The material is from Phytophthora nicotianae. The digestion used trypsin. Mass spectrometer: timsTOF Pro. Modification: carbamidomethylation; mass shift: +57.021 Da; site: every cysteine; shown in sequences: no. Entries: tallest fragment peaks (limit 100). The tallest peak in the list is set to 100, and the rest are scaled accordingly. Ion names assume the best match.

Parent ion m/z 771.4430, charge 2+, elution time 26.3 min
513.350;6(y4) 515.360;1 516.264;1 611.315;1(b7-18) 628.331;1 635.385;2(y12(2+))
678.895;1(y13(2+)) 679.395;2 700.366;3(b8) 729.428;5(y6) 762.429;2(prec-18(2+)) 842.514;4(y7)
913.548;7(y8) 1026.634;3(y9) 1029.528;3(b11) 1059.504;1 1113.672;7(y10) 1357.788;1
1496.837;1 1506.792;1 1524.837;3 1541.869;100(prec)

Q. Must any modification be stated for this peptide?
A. No.

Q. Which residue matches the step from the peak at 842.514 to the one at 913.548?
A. Between the peaks lies a gap of 71.034, matching alanine (A), for which the residue mass is 71.037.

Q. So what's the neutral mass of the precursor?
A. Subtract 1.00728 from the m/z and multiply the result by 2: 1540.871 Da.

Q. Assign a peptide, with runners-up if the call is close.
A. GQSGVSLAITDPLRK
Probability correct: 0.99

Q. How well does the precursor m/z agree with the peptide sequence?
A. Calculation gives m/z 771.4359, hence an error of +9.2 ppm.

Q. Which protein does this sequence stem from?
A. Ankyrin repeat domain-containing protein 50 (AM587_10014239, W2LRR3), residues 55 to 69.

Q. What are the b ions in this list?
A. b8 and b11.